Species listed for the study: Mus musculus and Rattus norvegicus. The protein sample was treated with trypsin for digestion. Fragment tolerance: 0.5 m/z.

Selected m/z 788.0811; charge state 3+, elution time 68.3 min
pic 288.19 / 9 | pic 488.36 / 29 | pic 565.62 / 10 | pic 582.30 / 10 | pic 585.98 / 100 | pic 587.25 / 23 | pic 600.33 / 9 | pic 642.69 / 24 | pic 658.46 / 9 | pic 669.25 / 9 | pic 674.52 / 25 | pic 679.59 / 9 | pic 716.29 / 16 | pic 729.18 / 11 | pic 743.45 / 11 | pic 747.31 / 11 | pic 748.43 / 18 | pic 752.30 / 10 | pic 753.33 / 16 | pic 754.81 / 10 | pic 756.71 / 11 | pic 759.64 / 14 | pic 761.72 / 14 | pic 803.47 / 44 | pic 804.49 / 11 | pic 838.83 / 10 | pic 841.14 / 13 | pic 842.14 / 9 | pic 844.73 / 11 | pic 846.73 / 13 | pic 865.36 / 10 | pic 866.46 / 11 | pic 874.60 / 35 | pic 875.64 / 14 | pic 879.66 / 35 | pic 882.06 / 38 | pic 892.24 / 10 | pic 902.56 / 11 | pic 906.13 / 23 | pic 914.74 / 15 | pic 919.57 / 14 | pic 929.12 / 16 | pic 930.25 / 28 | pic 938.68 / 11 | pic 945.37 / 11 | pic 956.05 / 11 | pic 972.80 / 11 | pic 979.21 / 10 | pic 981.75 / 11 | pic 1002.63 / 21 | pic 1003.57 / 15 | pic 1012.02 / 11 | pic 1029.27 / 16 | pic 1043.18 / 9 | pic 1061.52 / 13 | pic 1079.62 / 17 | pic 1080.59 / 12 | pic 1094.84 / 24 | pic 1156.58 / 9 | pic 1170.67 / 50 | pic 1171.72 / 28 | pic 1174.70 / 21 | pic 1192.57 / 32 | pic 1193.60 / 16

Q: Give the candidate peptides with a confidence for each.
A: AQEASLSTGSFLPAQAESVSLIR (firm)

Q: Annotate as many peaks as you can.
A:
  288.19 y2
  488.36 y4
  582.30 b6-H2O
  585.98 y11^2
  587.25 y5
  600.33 b6
  642.69 y12^2
  674.52 y6
  716.29 y13^2
  759.64 y14^2
  803.47 y7
  804.49 y7 iso1
  838.83 y16^2
  874.60 y8
  875.64 y8 iso1
  879.66 b18-H2O^2
  882.06 y17^2
  938.68 y18^2
  981.75 b20^2
  1002.63 y9
  1003.57 y9 iso1
  1079.62 b11
  1080.59 b11 iso1
  1094.84 b22^2
  1170.67 y11
  1171.72 y11 iso1
  1192.57 b12
  1193.60 b12 iso1

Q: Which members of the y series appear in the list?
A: y2, y4, y5, y6, y7, y8, y9, y11, y12, y13, y14, y16, y17 and y18.

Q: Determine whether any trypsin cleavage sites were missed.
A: No missed cleavages.